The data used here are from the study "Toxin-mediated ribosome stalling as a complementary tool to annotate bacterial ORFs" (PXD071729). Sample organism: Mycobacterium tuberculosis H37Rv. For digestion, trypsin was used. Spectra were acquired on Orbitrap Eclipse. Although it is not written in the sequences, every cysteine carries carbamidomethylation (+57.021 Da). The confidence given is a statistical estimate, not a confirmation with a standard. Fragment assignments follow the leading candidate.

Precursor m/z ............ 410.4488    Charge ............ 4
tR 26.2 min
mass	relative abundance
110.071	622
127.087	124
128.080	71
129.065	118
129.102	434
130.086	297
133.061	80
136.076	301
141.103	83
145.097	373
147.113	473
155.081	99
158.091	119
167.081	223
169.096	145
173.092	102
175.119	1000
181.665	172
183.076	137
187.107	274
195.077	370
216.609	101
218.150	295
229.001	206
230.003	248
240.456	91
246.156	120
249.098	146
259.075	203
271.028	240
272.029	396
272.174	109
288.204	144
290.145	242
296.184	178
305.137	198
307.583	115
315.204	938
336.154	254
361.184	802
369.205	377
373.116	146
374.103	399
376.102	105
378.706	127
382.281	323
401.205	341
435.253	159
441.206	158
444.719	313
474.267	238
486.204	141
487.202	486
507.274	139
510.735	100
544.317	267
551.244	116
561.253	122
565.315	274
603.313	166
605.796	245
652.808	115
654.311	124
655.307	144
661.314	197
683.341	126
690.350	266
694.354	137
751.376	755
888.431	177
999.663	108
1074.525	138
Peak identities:
ion	m/z
y1	175.12
y2	288.20
y4	565.32
y5	694.35
y6	751.38
y7	888.43
y7^2	444.72
y10^2	605.80
b2	173.09
y1-NH3	158.09
y11-NH3^2	661.31
b2-H2O	155.08
a2	145.10
Imm-H	110.07
Imm-Y	136.08
ID: TAQQHGQHGEYNLR
Assignment confidence: 99%
Chemical formula: C68H103N25O23
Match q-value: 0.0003
Protein's organism: Mycobacterium tuberculosis